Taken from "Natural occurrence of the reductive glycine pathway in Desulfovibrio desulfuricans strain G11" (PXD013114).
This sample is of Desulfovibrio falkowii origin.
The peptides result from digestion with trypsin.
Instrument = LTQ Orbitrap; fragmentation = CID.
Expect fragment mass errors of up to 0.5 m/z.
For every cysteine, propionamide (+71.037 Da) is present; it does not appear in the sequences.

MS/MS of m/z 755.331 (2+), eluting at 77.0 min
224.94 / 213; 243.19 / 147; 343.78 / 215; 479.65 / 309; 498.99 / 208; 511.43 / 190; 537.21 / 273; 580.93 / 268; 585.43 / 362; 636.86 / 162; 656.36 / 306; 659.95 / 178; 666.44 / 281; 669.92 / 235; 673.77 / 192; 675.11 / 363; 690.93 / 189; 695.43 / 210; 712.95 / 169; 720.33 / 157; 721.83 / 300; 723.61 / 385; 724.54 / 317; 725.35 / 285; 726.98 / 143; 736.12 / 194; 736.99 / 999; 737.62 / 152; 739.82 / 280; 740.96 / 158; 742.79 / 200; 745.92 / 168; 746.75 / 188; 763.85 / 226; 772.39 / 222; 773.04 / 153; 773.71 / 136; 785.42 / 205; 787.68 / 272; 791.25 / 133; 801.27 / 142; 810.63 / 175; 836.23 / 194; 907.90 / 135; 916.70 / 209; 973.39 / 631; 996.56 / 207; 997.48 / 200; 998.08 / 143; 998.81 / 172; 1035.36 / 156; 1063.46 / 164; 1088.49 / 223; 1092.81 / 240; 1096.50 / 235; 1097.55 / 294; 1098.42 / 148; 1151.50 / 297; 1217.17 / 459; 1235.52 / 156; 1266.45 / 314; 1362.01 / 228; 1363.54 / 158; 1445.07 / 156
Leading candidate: YEEDGPVDMDALR - confident
Share of listed intensity explained: 16% | Cleavages seen: 6 of 12 | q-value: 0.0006 | From protein: HMA domain-containing protein (Defa_03180, A0ABQ0E557) | Position in protein: 42-54 | Taxon: Desulfovibrio falkowii | Neutral mass: 1508.647 Da | Stretches of unproven order: G5-V7, D8-D10, A11-R13
Assignments:
- b4, 537.21
- y12^2, 673.77
- y6, 720.33
- b7-18, 772.39
- y9, 973.39
- y10, 1088.49
- b10, 1151.50
- y11, 1217.17